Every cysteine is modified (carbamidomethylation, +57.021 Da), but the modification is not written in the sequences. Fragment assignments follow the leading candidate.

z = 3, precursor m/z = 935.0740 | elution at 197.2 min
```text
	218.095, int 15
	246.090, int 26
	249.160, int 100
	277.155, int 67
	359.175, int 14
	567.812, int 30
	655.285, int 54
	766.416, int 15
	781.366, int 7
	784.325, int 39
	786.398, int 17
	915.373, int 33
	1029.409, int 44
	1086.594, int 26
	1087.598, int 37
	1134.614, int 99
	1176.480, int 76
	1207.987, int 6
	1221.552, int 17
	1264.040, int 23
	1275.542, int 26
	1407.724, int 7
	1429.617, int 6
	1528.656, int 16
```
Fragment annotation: 655.285 y6; 784.325 y7; 915.373 y8; 1029.409 y9; 1176.480 y10; 1275.542 y11; 1264.040 y23^2; 277.155 b2; 1429.617 b13; 1528.656 b14; 249.160 a2; 218.095 internal NM-CO; 246.090 internal NM
Putative peptide: YLIGDDEHGWGEGVVFNMEGGCYAK
Confidence: probable, 90%
Could also be: none
PTMs: only the fixed ones | Chemical formula: C124H175N31O40S2 | Share of listed intensity explained: 66% | Source protein: Phosphoenolpyruvate carboxykinase (ATP) (pckA, A5VX32) | Organism: Pseudomonas putida | Order not shown by the fragments: Y1-L2, I3-G13, G20-K25

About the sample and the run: The sample originates from Pseudomonas putida KT2440. Sample details: strain: PaW85 (KT2440 isogenic); material: whole cells; genotype: wild type; medium: M9 glucose + casamino acids; time: mid-log phase. The digesting enzyme was trypsin. Spectra from LTQ Orbitrap XL.